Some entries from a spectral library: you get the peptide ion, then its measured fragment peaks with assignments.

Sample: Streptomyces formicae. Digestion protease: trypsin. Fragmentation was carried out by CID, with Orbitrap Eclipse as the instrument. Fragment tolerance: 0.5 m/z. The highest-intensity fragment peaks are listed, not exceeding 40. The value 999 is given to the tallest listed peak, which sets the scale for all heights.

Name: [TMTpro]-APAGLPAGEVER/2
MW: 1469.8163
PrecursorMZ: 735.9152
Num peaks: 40
305.21 36
348.20 104 a1
376.20 438 b1
403.19 36 y3
504.22 31
544.26 32 b3
601.38 30 b4
662.89 43
683.25 38
686.38 31 a5
700.86 200
714.43 222 b5
715.03 29
716.07 34
717.77 54
718.28 54
718.78 58
719.33 33
726.86 136 prec-H2O(2+)
727.39 36
757.36 170 y7
927.32 34
927.67 32
967.44 46
1038.46 45
1068.58 68 b9
1095.59 999 y11
1096.57 204 y11 isotope
1166.59 39
1167.59 31
1241.57 50
1296.70 89 b11
1309.61 63
1310.60 185
1311.61 64
1312.61 74
1313.62 205
1314.70 220
1315.68 279
1316.69 186
Certainty: 99%

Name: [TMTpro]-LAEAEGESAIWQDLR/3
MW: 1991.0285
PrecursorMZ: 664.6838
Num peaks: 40
288.19 117 y2
403.28 219 y3
416.01 99 y6(2+)
502.78 194 b7(2+)
503.33 116
531.29 433 y4
532.33 179 y4 isotope
537.29 238 b8-H2O(2+)
537.94 228
546.29 143 b8(2+)
546.94 145
572.79 849 b9-H2O(2+)
573.37 982
581.74 301 b9(2+)
582.30 295
618.41 86 b3
629.84 99
638.33 624 b10(2+)
638.93 999
647.23 123
689.43 106 b4
717.40 937 y5
718.35 591
731.37 253 b11(2+)
731.89 409
732.47 132
818.45 192 b5
819.44 85 b5 isotope
830.48 473 y6
831.47 308 y6 isotope
853.35 96 b13(2+)
901.46 123 y7
902.48 96
909.92 164 b14(2+)
910.45 112
988.49 84 y8
989.54 93
1162.53 98 b9
1275.59 120 b10
1276.61 133
Certainty: 99%

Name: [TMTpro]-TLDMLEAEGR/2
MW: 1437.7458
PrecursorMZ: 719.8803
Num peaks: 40
432.22 194 y4
451.34 182
534.22 141
591.34 148
597.35 200
619.34 519
634.39 648 b3
653.94 249
667.40 488
674.42 158 y6
676.40 726
678.97 180
684.76 999
689.43 194
692.38 377
693.62 906
695.22 144
695.92 142
697.74 196
698.47 139
699.05 835
701.84 183
702.37 430
707.79 137
710.91 466 prec-H2O(2+)
752.77 137
765.35 201 b4
805.39 597 y7
905.51 140
1007.56 404 b6
1033.47 190 y9
1207.57 448 b8
1277.60 231
1278.63 554
1279.60 225
1280.61 311
1281.58 564
1282.56 312
1283.62 451
1284.59 331
Certainty: 99%

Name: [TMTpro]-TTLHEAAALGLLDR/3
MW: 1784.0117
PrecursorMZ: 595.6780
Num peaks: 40
379.22 297 y7(2+) or b4(2+)
379.79 66
403.21 80 y3
429.71 40
443.84 718 b5(2+)
479.20 565
479.74 153 b6(2+)
507.22 37 b2
514.80 797 y10(2+) or b7(2+)
515.30 162
516.30 90 y4
536.25 47
546.53 38
550.29 999 b8(2+)
550.91 222
555.22 47 y5-H2O
560.92 300
573.30 516 y5
574.28 122 y5 isotope
583.32 111 y11(2+)
583.81 49
589.91 37 prec-H2O(3+)
606.83 115 b9(2+)
607.42 37
620.42 223 b3
635.50 235 b10(2+)
686.40 240 y6
687.45 42 y6 isotope
691.95 90 b11(2+)
748.48 58 b12(2+)
757.43 340 y7 or b4
758.38 84
805.96 69 b13(2+)
806.43 53
828.47 247 y8
829.46 89 y8 isotope
899.51 296 y9
900.47 95 y9 isotope
1028.57 172 y10 or b7
1029.57 73
Certainty: 99%

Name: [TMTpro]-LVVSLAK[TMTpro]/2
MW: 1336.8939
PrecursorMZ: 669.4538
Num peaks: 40
305.23 73
390.31 199 a1
418.29 672 b1
451.32 688 y1
452.29 98 y1 isotope
517.34 815 b2
518.42 100 b2 isotope
522.39 549 y2
580.37 132
581.36 72
603.82 110
616.51 650 b3
621.53 69
635.43 210 y3
648.56 73
656.75 82
657.16 130
660.48 245 prec-H2O(2+)
703.44 230 b4
713.17 79
722.51 758 y4
723.41 75 y4 isotope
778.34 172
798.57 205 b5-H2O
816.57 295 b5
821.58 798 y5
822.56 107 y5 isotope
887.60 358 b6
920.67 999 y6
921.64 73 y6 isotope
1033.71 120
1108.69 232
1176.81 160
1177.72 503
1178.75 213
1179.85 277
1180.73 738
1181.77 412
1182.76 519
1183.75 436
Certainty: 99%

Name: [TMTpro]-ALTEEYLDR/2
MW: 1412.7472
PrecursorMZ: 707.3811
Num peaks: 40
376.19 146 b1
451.23 157
557.64 287
566.33 505 y4
575.81 636
576.33 220
578.64 207
625.59 219
626.07 165
631.26 165
633.72 182
654.96 266
655.37 179
682.28 304
685.37 180
689.34 298
690.32 309
695.25 357 y5
698.25 520 prec-H2O(2+)
698.81 148
719.44 357 b4
848.25 218
848.58 398 b5
870.39 159
925.43 141 y7
969.47 254
970.49 176
1008.38 246
1009.45 328
1011.51 372 b6
1038.47 249 y8
1156.44 201
1239.65 999 b8
1253.57 591
1254.61 362
1255.55 326
1256.56 483
1257.55 525
1258.61 885
1259.60 678
Certainty: 99%